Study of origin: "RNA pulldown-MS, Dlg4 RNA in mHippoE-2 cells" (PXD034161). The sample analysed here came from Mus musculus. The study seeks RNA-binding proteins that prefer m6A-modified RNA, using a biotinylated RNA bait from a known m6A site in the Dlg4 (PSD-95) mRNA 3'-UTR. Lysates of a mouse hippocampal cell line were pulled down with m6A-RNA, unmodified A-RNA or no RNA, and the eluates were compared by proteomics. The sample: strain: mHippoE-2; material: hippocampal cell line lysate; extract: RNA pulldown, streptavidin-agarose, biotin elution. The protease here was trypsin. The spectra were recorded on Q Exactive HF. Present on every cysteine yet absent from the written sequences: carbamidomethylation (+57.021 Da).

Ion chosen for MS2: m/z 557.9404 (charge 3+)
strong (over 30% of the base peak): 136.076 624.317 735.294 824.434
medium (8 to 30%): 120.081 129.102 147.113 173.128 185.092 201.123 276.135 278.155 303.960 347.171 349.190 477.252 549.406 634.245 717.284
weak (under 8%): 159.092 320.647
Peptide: DPYSGNTISLFQAMK - 99%
Mods: none
Formula: C74H114N18O24S
Calculated monoisotopic mass: 1670.7974 Da
Precursor mass error: +1.2 ppm
Taxon: Mus musculus
Observed mass: 1670.799 Da
Order not shown by the fragments: D1-N6, S9-L10
Annotated peaks: immonium F = 120.081 | y1-H2O = 129.102 | immonium Y = 136.076 | y1 = 147.113 | int. IS-CO = 173.128 | a2 = 185.092 | int. IS = 201.123 | int. FQ = 276.135 | y2 = 278.155 | int. FQA = 347.171 | y3 = 349.190 | y4 = 477.252 | y5 = 624.317 | b6 = 634.245 | b7-H2O = 717.284 | b7 = 735.294 | y7 = 824.434